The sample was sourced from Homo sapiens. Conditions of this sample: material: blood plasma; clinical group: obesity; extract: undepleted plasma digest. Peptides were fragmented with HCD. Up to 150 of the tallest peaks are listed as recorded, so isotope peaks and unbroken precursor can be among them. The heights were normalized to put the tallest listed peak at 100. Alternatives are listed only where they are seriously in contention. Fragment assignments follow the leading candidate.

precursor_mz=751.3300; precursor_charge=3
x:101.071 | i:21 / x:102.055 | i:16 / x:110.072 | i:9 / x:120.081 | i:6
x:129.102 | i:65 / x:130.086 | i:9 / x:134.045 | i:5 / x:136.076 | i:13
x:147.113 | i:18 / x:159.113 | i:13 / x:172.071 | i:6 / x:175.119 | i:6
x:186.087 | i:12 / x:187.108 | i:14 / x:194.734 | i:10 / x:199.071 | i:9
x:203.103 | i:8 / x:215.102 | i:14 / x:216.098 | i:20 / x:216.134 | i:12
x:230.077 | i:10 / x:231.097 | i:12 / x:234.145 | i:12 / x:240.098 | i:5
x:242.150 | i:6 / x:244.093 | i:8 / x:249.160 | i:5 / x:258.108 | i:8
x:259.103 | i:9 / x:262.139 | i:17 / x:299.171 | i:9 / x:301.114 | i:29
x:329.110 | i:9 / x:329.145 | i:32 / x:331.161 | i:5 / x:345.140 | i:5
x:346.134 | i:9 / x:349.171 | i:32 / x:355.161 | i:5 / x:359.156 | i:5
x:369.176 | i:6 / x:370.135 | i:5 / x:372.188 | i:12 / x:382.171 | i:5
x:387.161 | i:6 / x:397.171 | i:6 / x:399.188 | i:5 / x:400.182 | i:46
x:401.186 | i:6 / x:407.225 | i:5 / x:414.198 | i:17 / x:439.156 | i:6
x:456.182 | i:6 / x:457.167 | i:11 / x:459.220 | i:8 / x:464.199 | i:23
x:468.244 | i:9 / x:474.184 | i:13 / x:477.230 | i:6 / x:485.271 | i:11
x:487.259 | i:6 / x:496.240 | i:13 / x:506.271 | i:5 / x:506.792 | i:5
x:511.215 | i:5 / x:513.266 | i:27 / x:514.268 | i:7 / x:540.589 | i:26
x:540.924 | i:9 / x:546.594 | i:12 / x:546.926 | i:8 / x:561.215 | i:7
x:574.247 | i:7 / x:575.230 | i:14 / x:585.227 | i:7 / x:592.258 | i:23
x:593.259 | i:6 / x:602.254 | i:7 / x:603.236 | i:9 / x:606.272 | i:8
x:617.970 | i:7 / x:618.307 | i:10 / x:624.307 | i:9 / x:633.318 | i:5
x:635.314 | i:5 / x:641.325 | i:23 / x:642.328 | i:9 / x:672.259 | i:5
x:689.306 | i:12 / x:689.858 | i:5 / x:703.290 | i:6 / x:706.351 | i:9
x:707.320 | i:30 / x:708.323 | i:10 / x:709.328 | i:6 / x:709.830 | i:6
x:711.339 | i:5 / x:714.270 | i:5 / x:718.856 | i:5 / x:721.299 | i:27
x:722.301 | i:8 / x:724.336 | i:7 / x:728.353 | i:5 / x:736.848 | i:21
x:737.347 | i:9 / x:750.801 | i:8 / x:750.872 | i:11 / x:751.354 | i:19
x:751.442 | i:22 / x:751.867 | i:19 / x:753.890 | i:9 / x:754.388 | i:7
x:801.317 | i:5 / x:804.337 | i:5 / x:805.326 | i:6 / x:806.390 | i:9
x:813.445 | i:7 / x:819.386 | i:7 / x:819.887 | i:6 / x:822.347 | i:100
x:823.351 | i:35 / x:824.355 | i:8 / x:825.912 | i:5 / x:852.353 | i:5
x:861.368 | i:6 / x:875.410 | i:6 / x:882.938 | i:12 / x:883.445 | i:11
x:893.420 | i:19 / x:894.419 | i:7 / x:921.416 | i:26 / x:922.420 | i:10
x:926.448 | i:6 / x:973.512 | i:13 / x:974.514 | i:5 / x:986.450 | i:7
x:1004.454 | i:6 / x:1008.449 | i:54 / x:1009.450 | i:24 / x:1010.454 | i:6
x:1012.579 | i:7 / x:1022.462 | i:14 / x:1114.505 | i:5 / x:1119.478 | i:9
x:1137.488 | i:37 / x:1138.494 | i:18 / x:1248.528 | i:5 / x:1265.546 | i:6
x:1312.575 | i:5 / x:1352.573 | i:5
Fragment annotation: y1 +D at 134.045, y2 +K at 262.139, y3 +S at 349.171, y4 +D at 464.199, y5 +Q at 592.258, y6 +E at 721.299, y7 +T at 822.347, y8 +V at 921.416, y9 +S at 1008.449, y10 +E at 1137.488, y11 +Q at 1265.546, y12 +S at 1352.573, b2 +VD at 215.102, b3 +N at 329.145, b4 +A at 400.182, b5 +L at 513.266, b6 +Q at 641.325, b7 +S at 728.353, b10 +GNS at 986.450, b11 +Q at 1114.505, y3-H2O at 331.161, y5-H2O at 574.247, y5-NH3 at 575.230, y6-H2O at 703.290, y7-H2O at 804.337, y7-NH3 at 805.326, y10-H2O at 1119.478, y11-NH3 at 1248.528, b4-H2O at 382.171, b5-NH3 at 496.240, b13-H2O at 1312.575, a2 at 187.108, a4 at 372.188, a5 at 485.271, internal-GN at 172.071, internal-NA at 186.087, internal-TE-CO at 203.103, internal-QS at 216.098, internal-SK at 216.134, internal-DN at 230.077, internal-TE at 231.097, internal-QE-H2O at 240.098, internal-LQ at 242.150, internal-QD at 244.093, internal-QE at 258.108, internal-SGN at 259.103, internal-NAL at 299.171, internal-DNA at 301.114, internal-SQE at 345.140, internal-SGNS at 346.134, internal-TEQ at 359.156, internal-QSGN at 387.161, internal-DNAL at 414.198, internal-QDSK at 459.220, internal-TEQD at 474.184, immonium Q at 101.071, immonium E at 102.055, b4+i at 401.186, b5+i at 514.268, y5+i at 593.259, b6+i at 642.328, y6+i at 722.301, y7+i at 823.351, y7+2i at 824.355, y8+i at 922.420, y9+i at 1009.450, y9+2i at 1010.454, y10+i at 1138.494
Proposed peptide: VDNALQSGNSQESVTEQDSKD via the M+1 peak (leaning, 70%); VDNALQSGN[+0.9840]SQESVTEQDSKD (doubtful, 15%)